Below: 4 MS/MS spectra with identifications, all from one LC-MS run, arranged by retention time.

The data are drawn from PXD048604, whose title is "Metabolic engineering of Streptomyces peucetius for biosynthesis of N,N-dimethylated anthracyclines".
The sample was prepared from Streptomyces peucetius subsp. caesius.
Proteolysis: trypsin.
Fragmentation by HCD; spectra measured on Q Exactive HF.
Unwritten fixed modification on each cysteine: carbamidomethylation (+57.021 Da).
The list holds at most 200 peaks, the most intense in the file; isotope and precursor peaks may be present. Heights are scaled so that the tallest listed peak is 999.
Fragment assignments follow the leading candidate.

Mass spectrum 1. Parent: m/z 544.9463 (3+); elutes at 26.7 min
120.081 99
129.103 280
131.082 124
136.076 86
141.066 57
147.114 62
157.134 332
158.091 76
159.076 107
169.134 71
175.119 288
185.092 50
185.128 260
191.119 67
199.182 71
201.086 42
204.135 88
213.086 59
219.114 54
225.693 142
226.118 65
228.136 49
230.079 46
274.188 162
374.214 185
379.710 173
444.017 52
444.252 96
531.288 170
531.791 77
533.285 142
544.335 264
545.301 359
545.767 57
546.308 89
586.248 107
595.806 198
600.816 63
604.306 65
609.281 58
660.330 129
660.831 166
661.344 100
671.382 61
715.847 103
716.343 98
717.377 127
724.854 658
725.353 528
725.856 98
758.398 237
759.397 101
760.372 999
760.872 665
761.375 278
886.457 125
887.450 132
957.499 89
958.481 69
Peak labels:
175.119 y_1 +R
374.214 y_3 +QA
604.306 y_5 +TE
531.288 y_9^2
595.806 y_10^2 +E
660.330 y_11^2 +E
724.854 y_12^2 +E
760.372 y_13^2 +A
185.128 b_2 +IA
158.091 y_1-NH3
715.847 y_12-H2O^2
157.134 a_2
201.086 int AE
531.791 y_9^2 M+1
660.831 y_11^2 M+1
716.343 y_12-H2O^2 M+1
725.353 y_12^2 M+1
725.856 y_12^2 M+2
760.872 y_13^2 M+1
761.375 y_13^2 M+2
Call: IAEEETSRLTEQAR
Certainty: 99%
Backbone bonds with an ion: 8 of 13
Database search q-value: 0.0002
Source protein: TetR/AcrR family transcriptional regulator (OGH68_17250, A0ABY6IHS4)
Observed mass: 1631.817 Da

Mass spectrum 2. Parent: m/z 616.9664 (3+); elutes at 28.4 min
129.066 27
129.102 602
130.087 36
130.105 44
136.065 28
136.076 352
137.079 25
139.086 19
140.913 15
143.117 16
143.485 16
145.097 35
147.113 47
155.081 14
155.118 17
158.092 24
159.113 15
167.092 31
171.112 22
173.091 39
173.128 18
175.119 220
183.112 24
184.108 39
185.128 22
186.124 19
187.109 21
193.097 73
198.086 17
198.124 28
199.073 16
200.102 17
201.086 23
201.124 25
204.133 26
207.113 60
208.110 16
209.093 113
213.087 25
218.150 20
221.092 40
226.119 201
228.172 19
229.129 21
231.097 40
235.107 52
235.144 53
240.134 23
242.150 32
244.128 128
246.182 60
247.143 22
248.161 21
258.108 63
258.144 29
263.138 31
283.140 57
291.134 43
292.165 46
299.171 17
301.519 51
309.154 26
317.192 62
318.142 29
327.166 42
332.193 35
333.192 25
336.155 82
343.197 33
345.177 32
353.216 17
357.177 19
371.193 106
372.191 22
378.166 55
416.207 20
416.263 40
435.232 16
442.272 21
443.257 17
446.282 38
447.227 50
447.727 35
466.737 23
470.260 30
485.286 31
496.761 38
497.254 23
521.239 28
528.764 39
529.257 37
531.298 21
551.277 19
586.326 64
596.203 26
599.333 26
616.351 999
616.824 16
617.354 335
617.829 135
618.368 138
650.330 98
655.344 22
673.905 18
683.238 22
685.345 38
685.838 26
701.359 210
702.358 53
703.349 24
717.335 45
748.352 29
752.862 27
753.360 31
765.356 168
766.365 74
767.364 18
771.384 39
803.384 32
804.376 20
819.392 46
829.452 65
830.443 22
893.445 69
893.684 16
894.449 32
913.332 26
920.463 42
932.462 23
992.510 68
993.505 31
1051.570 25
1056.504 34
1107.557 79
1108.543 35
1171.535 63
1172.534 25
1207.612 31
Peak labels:
175.119 y_1 +R
435.232 y_3 +M[+15.9949]L
650.330 y_5 +TN
765.356 y_6 +D
893.445 y_7 +K
447.227 y_7^2
1056.504 y_8 +Y
528.764 y_8^2
1171.535 y_9 +D
717.335 y_11^2 +YV
752.862 y_12^2 +A
803.384 y_13^2 +T
244.128 b_2 +DK
345.177 b_3 +T
173.091 b_3^2
416.207 b_4 +A
158.092 y_1-NH3
586.326 y_5-CH4SO
701.359 y_6-CH4SO
829.452 y_7-CH4SO
992.510 y_8-CH4SO
496.761 y_8-CH4SO^2
771.384 y_13-CH4SO^2
226.119 b_2-H2O
327.166 b_3-H2O
318.142 int TAY-H2O
336.155 int TAY
378.166 int YVD
136.076 Y immonium
137.079 Y immonium M+1
447.727 y_7^2 M+1
702.358 y_6-CH4SO M+1
753.360 y_12^2 M+1
766.365 y_6 M+1
767.364 y_6 M+2
894.449 y_7 M+1
1172.534 y_9 M+1
Call: DKTAYVDYKDTNM[+15.9949]LR
Certainty: 99%
Backbone bonds with an ion: 10 of 14
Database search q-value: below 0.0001
Source protein: Small ribosomal subunit protein bS18 (rpsR, A0ABY6I8E0)
Observed mass: 1847.877 Da

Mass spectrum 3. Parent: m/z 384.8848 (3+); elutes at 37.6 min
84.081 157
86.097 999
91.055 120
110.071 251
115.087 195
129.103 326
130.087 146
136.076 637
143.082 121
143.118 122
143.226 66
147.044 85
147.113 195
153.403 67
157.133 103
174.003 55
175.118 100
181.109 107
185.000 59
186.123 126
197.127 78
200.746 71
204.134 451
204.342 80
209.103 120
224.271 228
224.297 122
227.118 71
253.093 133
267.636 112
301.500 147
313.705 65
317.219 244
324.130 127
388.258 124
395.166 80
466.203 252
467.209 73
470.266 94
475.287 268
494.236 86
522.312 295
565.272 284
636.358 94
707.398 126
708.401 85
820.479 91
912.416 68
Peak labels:
147.113 y_1 +K
204.134 y_2 +G
317.219 y_3 +L
388.258 y_4 +A
475.287 y_5 +S
470.266 y_9^2
143.082 b_2 +AA
466.203 b_5 +AHD
565.272 b_6 +V
129.103 y_1-H2O
130.087 y_1-NH3
115.087 a_2
186.123 a_3
181.109 int AH-CO
209.103 int AH
253.093 int HD
324.130 int AHD
395.166 int AAHD
84.081 K-NH3 immonium
86.097 L/I immonium
110.071 H immonium
467.209 b_5 M+1
Call: AAAHDVLSALGK
Certainty: 99%
Backbone bonds with an ion: 9 of 11
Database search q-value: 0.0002
Source protein: Citrate synthase (OGH68_12335, A0ABY6I8L1)
Observed mass: 1151.633 Da
Apparently also in the isolation window: YGLLANPHLR (3+, m/z 385.22): y_1 175.118, y_4 522.312, y_5 636.358, y_6 707.398, y_7 820.479

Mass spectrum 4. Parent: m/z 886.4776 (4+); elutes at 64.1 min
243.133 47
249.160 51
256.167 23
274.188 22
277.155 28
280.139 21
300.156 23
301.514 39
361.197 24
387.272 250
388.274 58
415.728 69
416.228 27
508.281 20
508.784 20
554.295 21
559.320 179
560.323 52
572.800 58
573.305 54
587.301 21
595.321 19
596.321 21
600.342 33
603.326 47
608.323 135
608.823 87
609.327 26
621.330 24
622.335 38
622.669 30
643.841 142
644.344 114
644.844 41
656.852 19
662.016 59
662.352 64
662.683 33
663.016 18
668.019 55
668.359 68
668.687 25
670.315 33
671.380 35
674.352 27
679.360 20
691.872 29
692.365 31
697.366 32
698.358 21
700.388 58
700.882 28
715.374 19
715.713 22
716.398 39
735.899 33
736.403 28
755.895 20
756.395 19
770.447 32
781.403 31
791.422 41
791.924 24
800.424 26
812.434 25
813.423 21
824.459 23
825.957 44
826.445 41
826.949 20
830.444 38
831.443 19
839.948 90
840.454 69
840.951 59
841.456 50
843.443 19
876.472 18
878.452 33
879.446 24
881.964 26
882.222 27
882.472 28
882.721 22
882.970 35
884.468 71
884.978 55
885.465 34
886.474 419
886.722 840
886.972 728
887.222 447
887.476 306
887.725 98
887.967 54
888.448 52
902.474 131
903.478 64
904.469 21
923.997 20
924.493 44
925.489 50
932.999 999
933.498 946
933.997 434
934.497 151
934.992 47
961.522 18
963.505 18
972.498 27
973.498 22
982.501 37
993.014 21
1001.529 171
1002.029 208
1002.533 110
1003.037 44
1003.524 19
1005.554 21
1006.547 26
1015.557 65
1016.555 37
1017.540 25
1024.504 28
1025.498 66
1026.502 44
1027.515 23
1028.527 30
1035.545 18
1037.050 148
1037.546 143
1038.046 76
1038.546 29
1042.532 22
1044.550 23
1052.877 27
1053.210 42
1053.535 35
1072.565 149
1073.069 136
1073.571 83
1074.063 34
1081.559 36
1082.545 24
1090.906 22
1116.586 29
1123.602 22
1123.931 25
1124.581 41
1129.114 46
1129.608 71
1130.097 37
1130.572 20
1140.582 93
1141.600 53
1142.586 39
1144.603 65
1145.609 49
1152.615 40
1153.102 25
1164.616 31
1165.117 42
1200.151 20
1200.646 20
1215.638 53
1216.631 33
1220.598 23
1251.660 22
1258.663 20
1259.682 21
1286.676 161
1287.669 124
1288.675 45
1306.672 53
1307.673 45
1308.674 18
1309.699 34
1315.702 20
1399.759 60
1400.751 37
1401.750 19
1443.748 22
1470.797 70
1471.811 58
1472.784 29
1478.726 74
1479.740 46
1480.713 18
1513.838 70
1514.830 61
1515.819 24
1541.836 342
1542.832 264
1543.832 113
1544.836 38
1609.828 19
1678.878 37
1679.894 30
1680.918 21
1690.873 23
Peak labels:
274.188 y_2 +VR
387.272 y_3 +I
559.320 y_5 +GD
674.352 y_6 +D
830.444 y_7 +R
415.728 y_7^2
1042.532 y_9 +PD
1141.600 y_10 +V
691.872 y_13^2 +AAV
755.895 y_14^2 +Q
791.422 y_15^2 +A
1680.918 y_16 +V
884.468 y_17^2 +S
932.999 y_18^2 +P
622.335 y_18^3
1001.529 y_19^2 +H
668.019 y_19^3
1037.050 y_20^2 +A
1072.565 y_21^2 +A
715.374 y_21^3
1129.114 y_22^2 +L
1164.616 y_23^2 +A
1200.151 y_24^2 +A
800.424 y_24^3
843.443 y_25^3 +E
361.197 b_3 +GFR
603.326 b_5 +IE
902.474 b_8 +LGE
1015.557 b_9 +I
508.281 b_9^2
1144.603 b_10 +E
572.800 b_10^2
1215.638 b_11 +A
608.323 b_11^2
1286.676 b_12 +A
643.841 b_12^2
1399.759 b_13 +L
700.388 b_13^2
1470.797 b_14 +A
735.899 b_14^2
1541.836 b_15 +A
1678.878 b_16 +H
839.948 b_16^2
1116.586 b_22^2
1052.877 b_31^3
1123.602 b_33^3 +IV
812.434 y_7-H2O
813.423 y_7-NH3
1024.504 y_9-H2O
1025.498 y_9-NH3
1124.581 y_10-NH3
923.997 y_18-H2O^2
924.493 y_18-NH3^2
993.014 y_19-NH3^2
1028.527 y_20-NH3^2
1513.838 a_15
881.964 precursor-H2O^4
882.222 precursor-NH3^4
886.474 precursor^4
243.133 int IE
256.167 int AAL
280.139 int AAH
300.156 int ELG
554.295 int PSVAQA
388.274 y_3 M+1
416.228 y_7^2 M+1
508.784 b_9^2 M+1
560.323 y_5 M+1
573.305 b_10^2 M+1
608.823 b_11^2 M+1
609.327 b_11^2 M+2
622.669 y_18^3 M+1
644.344 b_12^2 M+1
644.844 b_12^2 M+2
668.359 y_19^3 M+1
668.687 y_19^3 M+2
715.713 y_21^3 M+1
736.403 b_14^2 M+1
756.395 y_14^2 M+1
791.924 y_15^2 M+1
831.443 y_7 M+1
840.454 b_16^2 M+1
840.951 b_16^2 M+2
841.456 b_16^2 M+3
882.472 precursor-NH3^4 M+1
882.721 precursor-NH3^4 M+2
882.970 precursor-NH3^4 M+3
886.722 precursor^4 M+1
886.972 precursor^4 M+2
887.222 precursor^4 M+3
903.478 b_8 M+1
933.498 y_18^2 M+1
933.997 y_18^2 M+2
934.497 y_18^2 M+3
1002.029 y_19^2 M+1
1002.533 y_19^2 M+2
1003.037 y_19^2 M+3
1016.555 b_9 M+1
1026.502 y_9-NH3 M+1
1027.515 y_9-NH3 M+2
1037.546 y_20^2 M+1
1038.046 y_20^2 M+2
1038.546 y_20^2 M+3
1053.210 b_31^3 M+1
1053.535 b_31^3 M+2
1073.069 y_21^2 M+1
1073.571 y_21^2 M+2
1074.063 y_21^2 M+3
1123.931 b_33^3 M+1
1129.608 y_22^2 M+1
1145.609 b_10 M+1
1165.117 y_23^2 M+1
1200.646 y_24^2 M+1
1216.631 b_11 M+1
1287.669 b_12 M+1
1288.675 b_12 M+2
1400.751 b_13 M+1
1401.750 b_13 M+2
1471.811 b_14 M+1
1514.830 a_15 M+1
1542.832 b_15 M+1
1543.832 b_15 M+2
1544.836 b_15 M+3
1679.894 b_16 M+1
Call: GFRIELGEIEAALAAHPSVAQAAVVPDRDGDIVR
Certainty: 99%
Backbone bonds with an ion: 25 of 33
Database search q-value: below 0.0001
Observed mass: 3541.881 Da